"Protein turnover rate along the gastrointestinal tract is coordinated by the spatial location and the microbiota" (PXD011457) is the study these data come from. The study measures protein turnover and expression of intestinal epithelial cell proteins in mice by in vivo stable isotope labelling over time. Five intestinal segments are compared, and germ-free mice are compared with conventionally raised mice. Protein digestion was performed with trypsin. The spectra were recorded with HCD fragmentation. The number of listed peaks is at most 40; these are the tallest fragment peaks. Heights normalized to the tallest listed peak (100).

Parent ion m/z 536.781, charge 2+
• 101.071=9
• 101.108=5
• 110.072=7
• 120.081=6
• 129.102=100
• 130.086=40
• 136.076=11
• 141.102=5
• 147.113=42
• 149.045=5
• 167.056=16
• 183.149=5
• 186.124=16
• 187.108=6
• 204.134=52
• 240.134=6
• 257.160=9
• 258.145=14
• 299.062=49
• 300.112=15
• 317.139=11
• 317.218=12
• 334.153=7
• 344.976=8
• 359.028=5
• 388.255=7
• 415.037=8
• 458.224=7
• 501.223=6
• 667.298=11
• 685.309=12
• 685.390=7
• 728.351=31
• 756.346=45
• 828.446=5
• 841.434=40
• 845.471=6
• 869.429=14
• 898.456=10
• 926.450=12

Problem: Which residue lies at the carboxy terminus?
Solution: That is lysine (K).

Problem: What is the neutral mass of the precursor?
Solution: In daltons, 1071.547, from (m/z − 1.00728) × 2.

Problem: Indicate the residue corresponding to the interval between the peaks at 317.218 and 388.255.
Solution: The residue mass of alanine (A) is 71.037, which matches the gap of 71.037.

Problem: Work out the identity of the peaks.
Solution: 101.11 (K immonium), 129.10 (y1-H2O), 130.09 (y1-NH3), 147.11 (y1), 186.12 (y2-H2O), 187.11 (y2-NH3), 204.13 (y2), 300.11 (b2-NH3), 317.14 (b2), 317.22 (y3), 334.15 (b6-H2O++), 388.26 (y4), 501.22 (b4), 667.30 (b6-H2O), 685.31 (b6), 728.35 (a7), 756.35 (b7), 841.43 (a8), 869.43 (b8), 898.46 (a9), 926.45 (b9)

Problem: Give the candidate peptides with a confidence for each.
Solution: C[+57.0215]RPSPSALGK (very high, 99%)

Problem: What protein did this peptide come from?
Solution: 1-phosphatidylinositol 4,5-bisphosphate phosphodiesterase beta-3 (Plcb3, P51432), residues 1006 to 1015.

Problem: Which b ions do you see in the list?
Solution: b2, b4, b6, b7, b8 and b9.

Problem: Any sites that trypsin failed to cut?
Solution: No, none.